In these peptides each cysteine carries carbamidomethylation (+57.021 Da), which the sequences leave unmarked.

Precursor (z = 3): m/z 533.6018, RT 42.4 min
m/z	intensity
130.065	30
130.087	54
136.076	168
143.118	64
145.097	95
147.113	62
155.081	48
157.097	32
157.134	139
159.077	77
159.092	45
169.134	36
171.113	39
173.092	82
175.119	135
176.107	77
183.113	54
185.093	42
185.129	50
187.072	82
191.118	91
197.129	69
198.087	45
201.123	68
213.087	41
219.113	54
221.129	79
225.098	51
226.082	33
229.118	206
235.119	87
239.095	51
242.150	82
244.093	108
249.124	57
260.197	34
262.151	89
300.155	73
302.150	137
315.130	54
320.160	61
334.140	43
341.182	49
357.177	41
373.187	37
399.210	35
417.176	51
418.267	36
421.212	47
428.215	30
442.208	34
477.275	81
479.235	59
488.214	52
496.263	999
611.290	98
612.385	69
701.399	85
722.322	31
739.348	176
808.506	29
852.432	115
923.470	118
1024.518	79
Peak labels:
  175.119 y1
  242.150 b3
  262.151 y2
  300.155 ALD internal
  302.150 AFT-H2O internal
  320.160 AFT internal
  334.140 DAF internal
  357.177 b4
  399.210 y3
  428.215 b5
  479.235 y4-NH3
  496.263 y4
  611.290 y5
  722.322 y6-NH3
  739.348 y6
  852.432 y7
  923.470 y8
  1024.518 y9
Potential peptides:
- GALDAFTAIQDPHSR	very strong, 99%
PTMs: none
Elemental formula: C69H107N21O23
Calculated mass: 1597.7849 Da
Error: -0.8 ppm
Bond coverage: 12 of 14
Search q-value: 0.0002
Observed mass: 1597.784 Da

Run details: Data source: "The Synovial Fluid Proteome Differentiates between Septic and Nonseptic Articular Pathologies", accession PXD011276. Sample species: Equus caballus. Recorded for this sample: material: synovial fluid; health: healthy; collection: post mortem, abattoir; extract: ProteoMiner low-abundance protein enrichment, on-bead tryptic digest. Enzymatic digestion was performed using trypsin. MS used: Q Exactive.